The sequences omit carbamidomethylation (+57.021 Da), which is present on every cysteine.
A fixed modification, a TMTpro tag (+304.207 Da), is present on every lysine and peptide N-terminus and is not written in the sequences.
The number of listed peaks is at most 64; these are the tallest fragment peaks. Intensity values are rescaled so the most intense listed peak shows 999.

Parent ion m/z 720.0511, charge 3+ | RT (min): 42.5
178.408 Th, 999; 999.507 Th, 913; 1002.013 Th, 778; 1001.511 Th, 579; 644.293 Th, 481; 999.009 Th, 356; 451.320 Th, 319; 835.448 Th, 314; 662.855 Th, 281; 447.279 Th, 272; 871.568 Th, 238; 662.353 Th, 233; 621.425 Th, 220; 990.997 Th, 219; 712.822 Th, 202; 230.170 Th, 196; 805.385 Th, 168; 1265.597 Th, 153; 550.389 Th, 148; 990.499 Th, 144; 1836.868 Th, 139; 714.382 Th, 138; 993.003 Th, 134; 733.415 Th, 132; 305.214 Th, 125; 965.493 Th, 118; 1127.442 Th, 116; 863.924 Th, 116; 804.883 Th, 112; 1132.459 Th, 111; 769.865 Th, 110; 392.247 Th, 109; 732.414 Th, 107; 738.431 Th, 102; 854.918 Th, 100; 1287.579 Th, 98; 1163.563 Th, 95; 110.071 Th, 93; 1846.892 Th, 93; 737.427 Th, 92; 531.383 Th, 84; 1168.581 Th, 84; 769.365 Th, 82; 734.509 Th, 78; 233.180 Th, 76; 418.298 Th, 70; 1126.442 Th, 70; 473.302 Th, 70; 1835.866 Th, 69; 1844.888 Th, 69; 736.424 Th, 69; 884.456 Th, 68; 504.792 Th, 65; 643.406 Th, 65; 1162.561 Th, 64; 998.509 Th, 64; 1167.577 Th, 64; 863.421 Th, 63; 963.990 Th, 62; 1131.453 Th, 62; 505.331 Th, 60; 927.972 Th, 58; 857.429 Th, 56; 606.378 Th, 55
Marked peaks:
  451.320 y1
  835.448 b5
  662.855 y8^2 M+1
  871.568 y5
  662.353 y8^2
  621.425 y3
  712.822 b9^2
  805.385 b11^2 M+1
  550.389 y2
  714.382 parent-17^3
  305.214 intact tag
  804.883 b11^2
  769.865 b10^2 M+1
  392.247 b1
  1287.579 b8
  110.071 imm. H
  769.365 b10^2
  734.509 y4
  504.792 y6^2
  505.331 b2
  606.378 b3
Sequences that fit:
1) SLTNDWEDHLAVK plus a sodium ion in place of a proton (+21.982 Da), site not determined [good]

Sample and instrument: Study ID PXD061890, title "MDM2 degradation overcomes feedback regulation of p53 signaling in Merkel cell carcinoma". Organism of origin: Homo sapiens. Protein cleavage by trypsin. Spectra were acquired by HCD fragmentation; the instrument was Orbitrap Fusion Lumos.